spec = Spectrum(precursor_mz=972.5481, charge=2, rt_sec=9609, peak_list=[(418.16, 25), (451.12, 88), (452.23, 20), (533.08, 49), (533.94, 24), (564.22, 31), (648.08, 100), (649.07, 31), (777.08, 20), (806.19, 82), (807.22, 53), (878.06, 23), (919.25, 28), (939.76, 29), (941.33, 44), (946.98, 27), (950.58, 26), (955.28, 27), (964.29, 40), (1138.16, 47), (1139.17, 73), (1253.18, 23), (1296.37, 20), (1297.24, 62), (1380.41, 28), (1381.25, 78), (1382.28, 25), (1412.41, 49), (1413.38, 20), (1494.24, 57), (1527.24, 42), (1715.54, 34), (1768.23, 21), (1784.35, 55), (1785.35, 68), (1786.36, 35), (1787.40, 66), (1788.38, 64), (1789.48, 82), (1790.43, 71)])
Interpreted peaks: 451.12 y1; 564.22 y2; 806.19 y4; 919.25 y5; 1296.37 y8; 418.16 b1; 533.08 b2; 648.08 b3; 777.08 b4; 878.06 b5; 1380.41 b9; 964.29 precursor-NH3^2+; 452.23 y1 13C; 649.07 b3 13C; 807.22 y4 13C
Top candidate: [+304.2071]-LDDETFINQLK[+304.2071] (0.99)
Formula: C75[13C]14H144N16[15N]4O27; Calculated monoisotopic mass: 1943.0861 Da; Precursor error: -2.3 ppm; Bonds covered: 9 of 10; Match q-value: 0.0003; Stretches of unproven order: N8-Q9

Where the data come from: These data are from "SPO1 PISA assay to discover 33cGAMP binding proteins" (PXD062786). Sampled organism(s): Bacillus phage SPO1. The study asks which proteins in Bacillus phage SPO1-infected cell lysate bind the bacterial immune signal 3′3′-cGAMP, as part of discovering the anti-CBASS protein Acb4. Lysates were incubated with buffer, 3′3′-cGAMP or 3′3′-cGG, heated across a temperature gradient, and the soluble proteins were compared by TMT-multiplexed proteome integral solubility alteration (PISA) proteomics. Conditions of this sample: material: phage-infected cell lysate; extract: soluble protein after heat treatment (PISA); multiplexed conditions: buffer control, 3′3′-cGAMP 200 µM, 3′3′-cGG 200 µM; heat gradient 48–58 °C. The protease here was trypsin. Fragmentation was carried out by CID, with Orbitrap Eclipse as the instrument. Fragment masses are of low resolution, good to about 0.5 m/z.